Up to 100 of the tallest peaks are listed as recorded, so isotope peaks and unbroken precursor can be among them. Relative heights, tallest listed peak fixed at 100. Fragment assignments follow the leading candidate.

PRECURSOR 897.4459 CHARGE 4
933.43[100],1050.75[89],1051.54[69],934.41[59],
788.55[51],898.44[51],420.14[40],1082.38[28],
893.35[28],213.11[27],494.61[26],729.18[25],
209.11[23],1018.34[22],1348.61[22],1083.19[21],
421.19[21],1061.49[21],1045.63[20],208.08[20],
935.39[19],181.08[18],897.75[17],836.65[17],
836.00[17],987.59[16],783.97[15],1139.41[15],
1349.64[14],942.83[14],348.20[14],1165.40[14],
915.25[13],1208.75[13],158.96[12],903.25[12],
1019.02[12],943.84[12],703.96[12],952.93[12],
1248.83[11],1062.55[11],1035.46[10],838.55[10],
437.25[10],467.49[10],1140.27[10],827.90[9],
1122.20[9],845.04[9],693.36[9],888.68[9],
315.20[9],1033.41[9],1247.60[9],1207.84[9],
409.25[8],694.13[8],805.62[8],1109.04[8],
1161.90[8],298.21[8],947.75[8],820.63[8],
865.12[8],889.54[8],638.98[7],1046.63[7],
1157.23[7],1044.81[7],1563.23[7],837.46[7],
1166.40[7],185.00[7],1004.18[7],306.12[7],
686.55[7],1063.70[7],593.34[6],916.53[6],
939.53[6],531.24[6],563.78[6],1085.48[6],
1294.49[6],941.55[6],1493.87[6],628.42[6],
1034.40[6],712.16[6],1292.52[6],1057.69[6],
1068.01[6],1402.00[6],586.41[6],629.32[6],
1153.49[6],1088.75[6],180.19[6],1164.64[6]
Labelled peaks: 348.20: y4+, 933.43: y9+, 1061.49: y10+ +K, 531.24: y10++, 1247.60: y11+ +W, 1348.61: y12+ +T, 1033.41: y19++, 1082.38: y20++ +P, 1139.41: y21++ +N, 1207.84: y22++ +H, 805.62: y22+++, 952.93: y26+++, 1018.34: y28+++ +PV, 1050.75: y29+++ +P, 1563.23: b28++, 208.08: b2-H2O+, 209.11: b2-NH3+, 306.12: b3-NH3+, 420.14: b4-H2O+, 1292.52: b12-H2O+, 158.96: immonium W, 934.41: y9+ iso1, 1062.55: y10+ iso1, 1349.64: y12+ iso1
What it could be:
- QPPDPPVDVEVHNPTAEAMTITWKPPLYDGGSK: 0.99
PTMs: none
Theoretical neutral mass: 3585.7450 Da
Precursor mass error: +2.6 ppm
Matched intensity: 37%
Bonds covered: 13 of 32
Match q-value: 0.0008
Protein match: Titin (TTN, Q8WZ42)
Location: 15505-15537
Protein's organism: Homo sapiens
Order taken from the database: Q1-D4, P6-V7, D8-V11, T15-I21, P25-Y28, G30-K33

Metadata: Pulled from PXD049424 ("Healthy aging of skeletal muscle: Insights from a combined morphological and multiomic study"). This one is from Homo sapiens. Experimental condition: material: skeletal muscle biopsy; clinical group: healthy (no neuromuscular disorder); extract: whole tissue protein lysate, tryptic digest. Enzyme: trypsin. The instrument in this experiment was Orbitrap Fusion Lumos; ions were fragmented by HCD. Fragments were measured at unit resolution, so match them within 0.5 m/z.